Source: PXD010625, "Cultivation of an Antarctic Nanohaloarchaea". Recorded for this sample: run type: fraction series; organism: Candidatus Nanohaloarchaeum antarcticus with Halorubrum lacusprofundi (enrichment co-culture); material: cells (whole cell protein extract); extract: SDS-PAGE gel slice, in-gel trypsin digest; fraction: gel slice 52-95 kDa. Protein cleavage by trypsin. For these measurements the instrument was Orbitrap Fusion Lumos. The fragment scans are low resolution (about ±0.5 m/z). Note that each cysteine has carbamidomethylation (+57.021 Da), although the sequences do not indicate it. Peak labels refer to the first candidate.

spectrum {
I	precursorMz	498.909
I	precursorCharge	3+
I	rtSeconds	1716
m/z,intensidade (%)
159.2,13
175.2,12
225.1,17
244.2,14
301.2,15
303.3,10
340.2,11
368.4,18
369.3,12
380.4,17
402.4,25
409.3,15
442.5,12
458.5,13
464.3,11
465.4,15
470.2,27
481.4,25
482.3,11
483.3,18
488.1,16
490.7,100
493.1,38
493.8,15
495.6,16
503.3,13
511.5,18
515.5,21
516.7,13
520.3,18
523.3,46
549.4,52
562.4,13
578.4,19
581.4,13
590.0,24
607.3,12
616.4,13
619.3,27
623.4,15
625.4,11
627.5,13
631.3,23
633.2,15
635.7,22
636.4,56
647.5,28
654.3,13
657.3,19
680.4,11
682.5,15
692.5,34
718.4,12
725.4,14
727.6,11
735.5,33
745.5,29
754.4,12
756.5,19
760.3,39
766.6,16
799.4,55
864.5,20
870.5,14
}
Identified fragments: 159.2 W immonium; 175.2 y1; 225.1 b2; 303.3 y2; 340.2 b3; 368.4 y5^2; 402.4 y3; 493.1 precursor-18^3; 503.3 b4; 549.4 y4; 578.4 y8^2; 631.3 b5; 735.5 y5; 760.3 b6; 864.5 y6
Potential peptides:
#1 SHDYQEWFVKR: 99%
Share of listed intensity explained: 25% | Bond coverage: 9 of 10 | Residues whose order the peaks leave open: S1-H2